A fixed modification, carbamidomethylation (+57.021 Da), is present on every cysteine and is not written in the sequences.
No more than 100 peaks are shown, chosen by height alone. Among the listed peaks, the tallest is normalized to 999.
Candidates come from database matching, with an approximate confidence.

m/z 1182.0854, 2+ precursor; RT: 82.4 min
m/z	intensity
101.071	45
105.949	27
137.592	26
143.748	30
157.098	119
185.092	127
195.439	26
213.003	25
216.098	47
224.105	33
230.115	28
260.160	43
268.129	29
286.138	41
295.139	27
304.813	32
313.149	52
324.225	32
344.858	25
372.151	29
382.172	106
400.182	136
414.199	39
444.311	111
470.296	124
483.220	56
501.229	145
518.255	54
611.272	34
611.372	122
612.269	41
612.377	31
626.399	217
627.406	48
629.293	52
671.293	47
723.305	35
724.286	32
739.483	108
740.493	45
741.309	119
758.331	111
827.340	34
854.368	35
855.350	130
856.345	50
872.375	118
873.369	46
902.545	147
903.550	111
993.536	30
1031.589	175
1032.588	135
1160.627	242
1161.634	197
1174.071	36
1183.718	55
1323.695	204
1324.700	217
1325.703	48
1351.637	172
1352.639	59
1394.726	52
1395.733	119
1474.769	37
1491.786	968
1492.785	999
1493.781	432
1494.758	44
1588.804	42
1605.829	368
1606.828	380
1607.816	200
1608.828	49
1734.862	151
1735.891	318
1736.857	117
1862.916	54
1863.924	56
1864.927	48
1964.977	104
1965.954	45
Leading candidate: SPTNTQENPAYEEYIRPLLQ (prob. 0.99)
Chemical formula: C104H159N27O36; Error: +5.1 ppm; Intensity explained: 77%; Bonds covered: 16 of 19; Protein match: Peroxisomal acyl-coenzyme A oxidase 2 (ACOX2, Q99424); Position in protein: 656-675
What each peak is: {"101.071": "immonium Q", "157.098": "a2", "185.092": "b2", "216.098": "int(TN)", "230.115": "int(TQ)", "260.160": "y2", "268.129": "b3-H2O", "286.138": "b3", "295.139": "int(PTN-H2O)", "313.149": "int(PTN)", "372.151": "int(QEN)", "382.172": "b4-H2O", "400.182": "b4", "414.199": "int(PTNT)", "470.296": "y4", "483.220": "b5-H2O", "501.229": "b5", "611.272": "b6-H2O", "612.269": "b6-NH3", "626.399": "y5", "627.406": "y5 M+1", "629.293": "b6", "739.483": "y6", "740.493": "y6 M+1", "741.309": "b7-NH3", "758.331": "b7", "854.368": "b8-H2O", "855.350": "b8-NH3", "872.375": "b8", "902.545": "y7", "903.550": "y7 M+1", "1031.589": "y8", "1032.588": "y8 M+1", "1160.627": "y9", "1161.634": "y9 M+1", "1323.695": "y10", "1324.700": "y10 M+1", "1325.703": "y10 M+2", "1394.726": "y11", "1474.769": "y12-NH3", "1491.786": "y12", "1492.785": "y12 M+1", "1493.781": "y12 M+2", "1588.804": "y13-NH3", "1605.829": "y13", "1606.828": "y13 M+1", "1734.862": "y14", "1862.916": "y15", "1863.924": "y15 M+1", "1864.927": "y15 M+2"}

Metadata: Biological source: Homo sapiens. Recorded for this sample: material: liver tissue; method: LC-MS/MS, Q Exactive HF. Ion dissociation was performed by HCD.